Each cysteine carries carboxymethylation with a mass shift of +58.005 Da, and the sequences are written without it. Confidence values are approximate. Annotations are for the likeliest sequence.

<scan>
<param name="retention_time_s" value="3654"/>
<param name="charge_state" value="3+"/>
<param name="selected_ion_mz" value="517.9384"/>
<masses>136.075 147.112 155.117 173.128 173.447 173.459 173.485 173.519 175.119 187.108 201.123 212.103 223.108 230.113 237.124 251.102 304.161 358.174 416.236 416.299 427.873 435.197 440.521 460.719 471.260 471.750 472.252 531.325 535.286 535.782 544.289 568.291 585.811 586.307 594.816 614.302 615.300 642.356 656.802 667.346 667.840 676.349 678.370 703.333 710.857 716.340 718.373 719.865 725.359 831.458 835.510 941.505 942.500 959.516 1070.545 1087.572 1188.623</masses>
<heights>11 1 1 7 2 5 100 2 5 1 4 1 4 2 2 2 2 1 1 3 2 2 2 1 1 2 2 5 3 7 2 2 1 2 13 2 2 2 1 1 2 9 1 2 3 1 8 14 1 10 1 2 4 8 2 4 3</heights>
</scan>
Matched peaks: no ion series assigned
Proposed peptide: no peptide assigned

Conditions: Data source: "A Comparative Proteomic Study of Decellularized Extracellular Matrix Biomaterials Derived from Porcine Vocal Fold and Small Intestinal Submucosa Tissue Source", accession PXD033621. Source species: Sus scrofa. Conditions of this sample: material: vocal fold; treatment: native (not decellularized). The enzyme used for digestion was trypsin. MS/MS acquired on Orbitrap Fusion.